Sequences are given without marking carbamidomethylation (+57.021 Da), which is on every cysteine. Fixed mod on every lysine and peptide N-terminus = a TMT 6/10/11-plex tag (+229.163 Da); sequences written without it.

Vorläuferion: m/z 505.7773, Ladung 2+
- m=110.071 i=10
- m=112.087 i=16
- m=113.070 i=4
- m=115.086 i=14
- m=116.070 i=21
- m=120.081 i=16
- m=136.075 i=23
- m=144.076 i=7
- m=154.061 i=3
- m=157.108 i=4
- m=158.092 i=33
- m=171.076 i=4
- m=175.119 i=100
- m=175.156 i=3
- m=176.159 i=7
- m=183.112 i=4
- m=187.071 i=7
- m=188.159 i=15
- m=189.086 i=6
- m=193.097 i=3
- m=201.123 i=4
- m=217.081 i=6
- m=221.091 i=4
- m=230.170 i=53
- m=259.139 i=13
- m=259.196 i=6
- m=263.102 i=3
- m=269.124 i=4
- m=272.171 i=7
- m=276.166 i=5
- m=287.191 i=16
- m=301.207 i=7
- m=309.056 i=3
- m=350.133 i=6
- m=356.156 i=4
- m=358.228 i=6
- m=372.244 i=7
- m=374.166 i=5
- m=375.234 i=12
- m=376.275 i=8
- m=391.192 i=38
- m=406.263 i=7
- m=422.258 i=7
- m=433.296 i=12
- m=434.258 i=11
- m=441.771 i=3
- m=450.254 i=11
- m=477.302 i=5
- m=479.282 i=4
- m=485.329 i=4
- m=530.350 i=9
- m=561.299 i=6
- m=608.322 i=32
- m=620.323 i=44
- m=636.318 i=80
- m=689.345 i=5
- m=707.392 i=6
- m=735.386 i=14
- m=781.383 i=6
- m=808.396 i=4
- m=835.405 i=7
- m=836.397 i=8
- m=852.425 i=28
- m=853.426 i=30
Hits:
* GYGEVTR | 0.90
Modified residues: only the fixed ones | Precursor neutral mass: 1009.540 Da | Order not shown by the fragments: G3-E4
Fragment ions: 112.087 = imm(R-NH3), 136.075 = imm(Y), 157.108 = y1-H2O, 158.092 = y1-NH3, 175.119 = y1, 230.170 = whole tag, 259.139 = y2-NH3, 259.196 = a1, 276.166 = y2, 287.191 = b1, 350.133 = internal-YGE, 375.234 = y3, 422.258 = a2, 450.254 = b2, 479.282 = a3, 561.299 = y5, 608.322 = a4, 636.318 = b4, 707.392 = a5, 735.386 = b5

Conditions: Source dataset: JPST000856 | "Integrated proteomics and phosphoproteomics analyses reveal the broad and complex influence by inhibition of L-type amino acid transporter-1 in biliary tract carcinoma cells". The sample originates from Homo sapiens. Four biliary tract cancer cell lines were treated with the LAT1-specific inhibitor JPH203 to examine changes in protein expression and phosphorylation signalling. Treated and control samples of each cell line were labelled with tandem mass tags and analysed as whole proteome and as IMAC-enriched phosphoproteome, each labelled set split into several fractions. The sample: strain: KKU-100; material: biliary tract cancer cells; extract: whole proteome. Proteolysis: trypsin. Tandem mass spectra were obtained on Q Exactive.